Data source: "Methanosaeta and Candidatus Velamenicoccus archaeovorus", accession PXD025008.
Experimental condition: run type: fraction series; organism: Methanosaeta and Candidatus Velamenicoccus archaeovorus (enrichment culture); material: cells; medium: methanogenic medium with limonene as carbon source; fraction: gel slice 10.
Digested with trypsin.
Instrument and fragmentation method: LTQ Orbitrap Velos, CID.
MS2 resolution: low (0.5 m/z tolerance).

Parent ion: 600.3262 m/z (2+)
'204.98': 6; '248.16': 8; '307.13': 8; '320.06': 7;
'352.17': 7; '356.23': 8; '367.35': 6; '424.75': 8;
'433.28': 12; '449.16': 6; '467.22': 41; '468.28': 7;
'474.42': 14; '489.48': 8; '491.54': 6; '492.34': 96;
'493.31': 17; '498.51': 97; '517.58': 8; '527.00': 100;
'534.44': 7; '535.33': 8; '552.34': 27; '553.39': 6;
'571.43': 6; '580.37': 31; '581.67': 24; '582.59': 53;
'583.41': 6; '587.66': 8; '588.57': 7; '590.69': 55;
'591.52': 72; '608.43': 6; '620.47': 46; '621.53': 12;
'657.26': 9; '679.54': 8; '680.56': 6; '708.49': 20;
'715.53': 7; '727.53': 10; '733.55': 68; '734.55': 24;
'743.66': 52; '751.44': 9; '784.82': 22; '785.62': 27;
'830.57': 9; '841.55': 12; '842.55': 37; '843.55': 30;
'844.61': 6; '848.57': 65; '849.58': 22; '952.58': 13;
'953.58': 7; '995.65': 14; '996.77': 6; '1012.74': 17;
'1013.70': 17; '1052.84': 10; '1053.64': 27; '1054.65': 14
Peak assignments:
mz,ion
248.16,y2
352.17,b3
367.35,y6++
424.75,y7++
449.16,b4-H2O
467.22,b4
468.28,b4 iso1
474.42,y4-H2O
489.48,y8-H2O++
492.34,y4
493.31,y4 iso1
498.51,y8++
527.00,y9++
552.34,a5
580.37,b5
591.52,prec-H2O++
620.47,y5
621.53,y5 iso1
708.49,b6
715.53,y6-H2O
733.55,y6
734.55,y6 iso1
830.57,y7-H2O
848.57,y7
849.58,y7 iso1
952.58,b8
953.58,b8 iso1
995.65,y8
996.77,y8 iso1
1053.64,b9
1054.65,b9 iso1
Peptide: FGFDLKPFTK, probability 99%
Modified residues: none
Precursor mass error: -0.7 ppm
Backbone bonds with an ion: 8 of 9
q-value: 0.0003
Order not shown by the fragments: P7-F8